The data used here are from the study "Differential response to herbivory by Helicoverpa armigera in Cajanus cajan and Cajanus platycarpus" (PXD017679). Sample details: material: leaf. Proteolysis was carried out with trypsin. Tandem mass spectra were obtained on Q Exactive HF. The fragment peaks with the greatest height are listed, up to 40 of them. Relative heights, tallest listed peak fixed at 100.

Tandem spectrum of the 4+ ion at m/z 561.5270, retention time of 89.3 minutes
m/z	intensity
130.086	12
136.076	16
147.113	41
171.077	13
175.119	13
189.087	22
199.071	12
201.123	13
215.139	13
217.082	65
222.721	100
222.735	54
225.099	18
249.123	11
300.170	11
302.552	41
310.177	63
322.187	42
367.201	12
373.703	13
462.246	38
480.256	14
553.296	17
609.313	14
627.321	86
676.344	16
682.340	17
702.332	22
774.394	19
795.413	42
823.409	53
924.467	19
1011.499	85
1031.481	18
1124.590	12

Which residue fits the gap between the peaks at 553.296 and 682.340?
A difference of 129.044 is observed; it matches glutamate (E), residue mass 129.043.

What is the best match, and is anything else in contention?
ALHSAFFESEISELEKDYK
Confidence in the match: confident, 99%
Close rivals: none in contention

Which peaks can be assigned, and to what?
627.321	b6
1011.499	y8
217.082	int ES
310.177	y2
322.187	b3
147.113	y1
462.246	b5-H2O
189.087	int ES-CO
924.467	y7
774.394	b7
225.099	int HS
553.296	y4
682.340	y5
136.076	Y immonium
609.313	b6-H2O
480.256	b5
201.123	int IS
130.086	y1-NH3
1124.590	y9
199.071	int ES-H2O

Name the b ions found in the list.
b3, b5, b6 and b7.

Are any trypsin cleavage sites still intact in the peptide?
1 skipped, after K16.